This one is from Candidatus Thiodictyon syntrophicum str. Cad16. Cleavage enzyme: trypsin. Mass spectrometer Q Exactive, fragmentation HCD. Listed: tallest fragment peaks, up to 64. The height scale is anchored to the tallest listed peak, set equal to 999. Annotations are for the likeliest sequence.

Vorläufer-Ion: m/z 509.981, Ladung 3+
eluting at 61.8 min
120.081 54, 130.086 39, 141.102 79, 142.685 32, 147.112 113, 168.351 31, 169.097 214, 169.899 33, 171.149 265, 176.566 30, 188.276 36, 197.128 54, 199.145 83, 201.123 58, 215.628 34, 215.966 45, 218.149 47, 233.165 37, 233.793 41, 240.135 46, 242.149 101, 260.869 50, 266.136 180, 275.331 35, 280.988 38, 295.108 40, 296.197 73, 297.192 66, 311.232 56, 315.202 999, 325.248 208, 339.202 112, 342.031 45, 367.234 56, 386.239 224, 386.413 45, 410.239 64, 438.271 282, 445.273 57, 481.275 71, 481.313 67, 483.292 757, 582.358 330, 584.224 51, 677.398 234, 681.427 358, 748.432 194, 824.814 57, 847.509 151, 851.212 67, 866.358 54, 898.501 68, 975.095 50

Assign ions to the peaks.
{"315.20": "y3", "483.29": "y5", "681.43": "y7", "582.36": "y6", "438.27": "b5", "171.15": "internal-VV-CO", "677.40": "b8", "386.24": "y4", "169.10": "b2", "748.43": "b9", "847.51": "b10", "147.11": "y1", "339.20": "internal-VAAP", "242.15": "y5++", "199.15": "internal-VV", "141.10": "a2", "296.20": "internal-PVV", "297.19": "y3-H2O", "201.12": "y2-NH3", "367.23": "b4", "197.13": "internal-PV", "218.15": "y2", "240.14": "internal-AAP", "130.09": "y1-NH3"}

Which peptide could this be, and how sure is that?
APVVAAPAAVVVPAPAK
Confidence in the match: 99%

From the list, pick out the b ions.
b2, b4, b5, b8, b9 and b10.

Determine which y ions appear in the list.
y1, y2, y3, y4, y5, y6 and y7.